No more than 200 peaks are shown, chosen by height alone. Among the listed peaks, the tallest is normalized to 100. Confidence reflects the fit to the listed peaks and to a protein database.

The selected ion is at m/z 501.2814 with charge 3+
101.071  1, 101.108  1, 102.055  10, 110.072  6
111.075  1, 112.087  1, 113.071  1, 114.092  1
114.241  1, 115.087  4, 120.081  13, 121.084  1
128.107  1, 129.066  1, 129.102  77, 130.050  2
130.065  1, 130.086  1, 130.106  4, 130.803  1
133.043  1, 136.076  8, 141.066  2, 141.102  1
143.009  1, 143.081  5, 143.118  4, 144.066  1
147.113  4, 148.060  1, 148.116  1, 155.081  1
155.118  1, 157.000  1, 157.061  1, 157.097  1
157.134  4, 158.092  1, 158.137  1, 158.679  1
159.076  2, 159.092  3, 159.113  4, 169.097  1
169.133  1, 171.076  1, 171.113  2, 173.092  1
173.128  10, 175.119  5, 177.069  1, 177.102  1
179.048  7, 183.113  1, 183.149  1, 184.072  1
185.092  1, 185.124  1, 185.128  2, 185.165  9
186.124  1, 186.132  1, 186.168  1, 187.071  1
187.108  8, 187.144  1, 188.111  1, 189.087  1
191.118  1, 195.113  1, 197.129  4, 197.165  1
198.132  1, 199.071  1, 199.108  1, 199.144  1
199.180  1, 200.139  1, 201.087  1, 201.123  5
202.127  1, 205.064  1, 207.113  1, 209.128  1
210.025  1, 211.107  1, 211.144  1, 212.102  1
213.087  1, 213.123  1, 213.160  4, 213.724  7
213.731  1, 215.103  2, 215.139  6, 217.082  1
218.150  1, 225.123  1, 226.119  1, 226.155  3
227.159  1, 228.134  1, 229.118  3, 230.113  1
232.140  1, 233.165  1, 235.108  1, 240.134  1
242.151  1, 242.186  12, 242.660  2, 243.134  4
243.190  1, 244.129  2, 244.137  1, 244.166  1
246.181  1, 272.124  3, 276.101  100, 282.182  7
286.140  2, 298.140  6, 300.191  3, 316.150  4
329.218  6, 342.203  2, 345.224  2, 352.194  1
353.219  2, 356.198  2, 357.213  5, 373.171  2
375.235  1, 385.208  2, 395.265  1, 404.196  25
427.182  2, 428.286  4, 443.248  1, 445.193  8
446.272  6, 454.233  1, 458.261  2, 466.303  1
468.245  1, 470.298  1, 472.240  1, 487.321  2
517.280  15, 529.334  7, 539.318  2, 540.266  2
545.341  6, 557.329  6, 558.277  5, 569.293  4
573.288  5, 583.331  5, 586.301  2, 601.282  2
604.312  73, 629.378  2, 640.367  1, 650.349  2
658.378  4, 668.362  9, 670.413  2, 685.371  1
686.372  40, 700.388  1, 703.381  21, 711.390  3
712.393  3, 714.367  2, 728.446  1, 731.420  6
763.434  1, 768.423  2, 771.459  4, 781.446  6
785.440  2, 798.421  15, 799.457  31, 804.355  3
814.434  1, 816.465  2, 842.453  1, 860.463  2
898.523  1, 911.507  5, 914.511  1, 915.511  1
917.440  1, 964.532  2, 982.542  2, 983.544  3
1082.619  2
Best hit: LKDTVEIVSLKPC(+57.02) (confident)
Precursor error: +0.1 ppm
Share of listed intensity explained: 60%
Backbone bonds with an ion: 11 of 12
Measured neutral mass: 1500.822 Da
Residues whose order the peaks leave open: L1-K2
Fragment matches:
mz,ion
101.11,immonium K
102.06,immonium E
133.04,immonium C(cam)
159.11,internal-VS-CO
169.10,internal-VS-H2O
173.13,internal-TV-CO
179.05,y1
183.11,internal-TV-H2O
185.17,internal-IV-CO
186.17,internal-IV-CO iso1
187.11,internal-VS
188.11,internal-VS iso1
189.09,internal-DT-CO
199.07,internal-DT-H2O
201.12,internal-TV
202.13,internal-TV iso1
211.11,internal-VE-H2O
213.16,internal-IV
215.14,internal-EI-CO
217.08,internal-DT
225.12,internal-EI-H2O
226.16,internal-KP
227.16,internal-KP iso1
229.12,internal-VE
242.19,b2
243.13,internal-EI
243.19,b2 iso1
244.13,internal-KD
244.14,internal-EI iso1
276.10,y2
282.18,internal-IVS-H2O
298.14,internal-DTV-H2O
300.19,internal-IVS
316.15,internal-DTV
329.22,a3
342.20,internal-VEI
352.19,y6²⁺
357.21,b3
404.20,y3
428.29,internal-VSLK
443.25,internal-TVEI
445.19,internal-DTVE
458.26,b4
517.28,y4
529.33,a5
539.32,b5-H2O
557.33,b5
586.30,y5-H2O
604.31,y5
658.38,a6
668.36,b6-H2O
685.37,y6-H2O
686.37,b6
703.38,y6
771.46,a7
781.45,b7-H2O
799.46,b7
816.47,y7
898.52,b8

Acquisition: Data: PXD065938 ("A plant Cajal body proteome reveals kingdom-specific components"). This sample is of Nicotiana benthamiana origin. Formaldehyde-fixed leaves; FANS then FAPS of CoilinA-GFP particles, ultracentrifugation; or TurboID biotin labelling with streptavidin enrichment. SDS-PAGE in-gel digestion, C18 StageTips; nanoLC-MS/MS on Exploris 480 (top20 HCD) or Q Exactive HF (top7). Cleavage enzyme: trypsin. Charge deconvolution was applied to those fragments whose charge was readable.